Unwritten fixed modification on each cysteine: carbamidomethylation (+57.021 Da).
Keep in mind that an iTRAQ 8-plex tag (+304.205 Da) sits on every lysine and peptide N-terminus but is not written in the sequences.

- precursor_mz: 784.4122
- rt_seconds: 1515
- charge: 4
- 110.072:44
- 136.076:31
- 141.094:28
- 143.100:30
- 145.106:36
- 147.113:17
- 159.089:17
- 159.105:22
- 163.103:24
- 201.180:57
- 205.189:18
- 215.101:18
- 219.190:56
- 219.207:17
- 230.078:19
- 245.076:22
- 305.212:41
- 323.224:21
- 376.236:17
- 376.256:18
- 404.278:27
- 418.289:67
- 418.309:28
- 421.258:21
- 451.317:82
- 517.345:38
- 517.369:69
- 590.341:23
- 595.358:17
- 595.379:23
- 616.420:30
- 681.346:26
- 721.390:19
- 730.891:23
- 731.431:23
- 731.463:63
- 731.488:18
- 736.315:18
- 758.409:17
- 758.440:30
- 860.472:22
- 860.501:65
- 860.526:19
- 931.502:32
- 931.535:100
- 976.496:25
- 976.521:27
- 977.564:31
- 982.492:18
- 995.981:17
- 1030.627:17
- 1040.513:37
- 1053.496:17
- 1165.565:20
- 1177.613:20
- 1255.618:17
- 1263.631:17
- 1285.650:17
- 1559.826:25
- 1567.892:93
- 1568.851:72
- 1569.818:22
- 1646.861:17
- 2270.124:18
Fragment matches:
- imm(H), 110.07
- cleaved tag, 305.21
- b1, 418.29
- y1, 451.32
- b2, 517.37
- b3, 616.42
- y9 2+, 681.35
- y10 2+, 730.89
- b4, 731.46
- b5, 860.50
- b6, 931.54
- y6-CH4SO, 976.52
- y15 2+, 995.98
- b7, 1030.63
- y6, 1040.51
- y11, 1559.83
- y12, 1646.86
Best candidate: LVVDEAVNDDNSVVALHPDTM(ox)EK
Chance of being right: 0.99
Modifications: oxidation on M21 | Formula: C120[13C]14H220N34[15N]2O47S | Calculated monoisotopic mass: 3133.6063 Da | Bond coverage: 14 of 22 | Order not fixed by the main ion series: D9-N11, A15-H17, P18-E22

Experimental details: Species of origin: Arachis hypogaea. Sample conditions: run type: fraction series; material: shell; extract: high-pH reversed-phase peptide fraction; itraq channels: mixed treatment conditions. Protease for the digest: trypsin. These spectra were measured on TripleTOF 5600.